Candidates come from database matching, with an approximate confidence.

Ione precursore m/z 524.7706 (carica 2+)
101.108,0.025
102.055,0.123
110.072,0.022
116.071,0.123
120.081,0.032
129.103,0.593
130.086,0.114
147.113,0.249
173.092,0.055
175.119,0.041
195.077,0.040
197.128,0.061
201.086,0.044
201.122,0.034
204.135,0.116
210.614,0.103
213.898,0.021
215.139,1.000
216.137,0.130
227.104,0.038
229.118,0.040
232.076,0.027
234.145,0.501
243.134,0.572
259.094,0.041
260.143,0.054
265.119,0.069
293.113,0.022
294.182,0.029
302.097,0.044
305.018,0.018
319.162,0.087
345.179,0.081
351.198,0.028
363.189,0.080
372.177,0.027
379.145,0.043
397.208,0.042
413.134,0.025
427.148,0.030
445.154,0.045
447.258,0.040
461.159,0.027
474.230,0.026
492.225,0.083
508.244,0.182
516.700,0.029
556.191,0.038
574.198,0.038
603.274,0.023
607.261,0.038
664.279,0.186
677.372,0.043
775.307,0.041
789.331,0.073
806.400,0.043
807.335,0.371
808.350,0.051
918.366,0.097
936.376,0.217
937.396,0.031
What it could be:
  LEEVMKN[+0.9840]GK - firm
Mods: deamidation on N7; Matched intensity: 46%; Cleavages seen: 6 of 8; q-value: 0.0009; Source protein: Pyrimidine-nucleoside phosphorylase (pdp, P39142); Organism: Bacillus subtilis
Interpreted peaks:
m/z 215.139: a2
m/z 129.103: y1-18
m/z 243.134: b2
m/z 147.113: y1
m/z 102.055: Imm-E
m/z 204.135: y2
m/z 130.086: y1-17
m/z 319.162: y3
m/z 677.372: y6
m/z 447.258: y4
m/z 372.177: b3
m/z 101.108: Imm-K

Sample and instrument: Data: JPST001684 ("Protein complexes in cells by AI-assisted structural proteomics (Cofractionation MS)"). The biological source of the sample is Bacillus subtilis subsp. subtilis str. 168. Proteins were digested with trypsin. Acquired on Q Exactive.